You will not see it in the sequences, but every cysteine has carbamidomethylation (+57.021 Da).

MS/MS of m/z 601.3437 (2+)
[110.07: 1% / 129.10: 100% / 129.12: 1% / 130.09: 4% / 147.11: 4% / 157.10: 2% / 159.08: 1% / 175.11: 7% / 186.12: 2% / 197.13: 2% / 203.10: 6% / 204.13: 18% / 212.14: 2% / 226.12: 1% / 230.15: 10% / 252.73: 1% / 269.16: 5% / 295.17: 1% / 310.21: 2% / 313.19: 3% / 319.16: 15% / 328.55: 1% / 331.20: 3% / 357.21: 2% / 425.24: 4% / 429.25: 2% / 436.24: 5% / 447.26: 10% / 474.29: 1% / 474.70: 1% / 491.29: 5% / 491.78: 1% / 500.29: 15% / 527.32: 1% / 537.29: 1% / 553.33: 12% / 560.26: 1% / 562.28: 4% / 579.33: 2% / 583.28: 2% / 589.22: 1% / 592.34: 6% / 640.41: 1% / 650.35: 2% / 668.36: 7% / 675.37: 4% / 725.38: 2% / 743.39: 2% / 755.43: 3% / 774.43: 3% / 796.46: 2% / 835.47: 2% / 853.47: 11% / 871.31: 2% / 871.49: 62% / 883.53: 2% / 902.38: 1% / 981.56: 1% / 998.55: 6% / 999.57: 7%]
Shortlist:
1. TTKPVLDKN(deam)GK (high, 99%)
PTMs: deamidation on N9; Calculated mass: 1200.6714 Da; Mass error: +1.2 ppm; Share of listed intensity explained: 90%; Bonds covered: 9 of 10; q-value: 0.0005; Observed mass: 1200.673 Da; Residues the ladder does not order: none
Marked peaks: 129.10: y1-H2O | 130.09: y1-NH3 | 147.11: y1 | 175.11: a2 | 186.12: y2-H2O | 197.13: int. PV | 203.10: b2 | 204.13: y2 | 212.14: int. TK-H2O | 230.15: int. TK | 310.21: int. PVL | 313.19: b3-H2O | 319.16: y3 | 331.20: b3 | 357.21: int. LDK | 425.24: int. PVLD | 429.25: y4-H2O | 436.24: y8^2 | 447.26: y4 | 491.29: y9-H2O^2 | 491.78: y9-NH3^2 | 500.29: y9^2 | 527.32: b5 | 553.33: int. PVLDK | 562.28: y5 | 592.34: parent-H2O^2 | 640.41: b6 | 668.36: int. PVLDKN(deam) | 675.37: y6 | 755.43: b7 | 774.43: y7 | 853.47: y8-H2O | 871.49: y8 | 883.53: b8 | 998.55: b9 | 999.57: y9

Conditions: The sample material stems from Marchantia polymorpha. Cleaved with trypsin. Spectra were recorded on Q Exactive Plus using HCD fragmentation.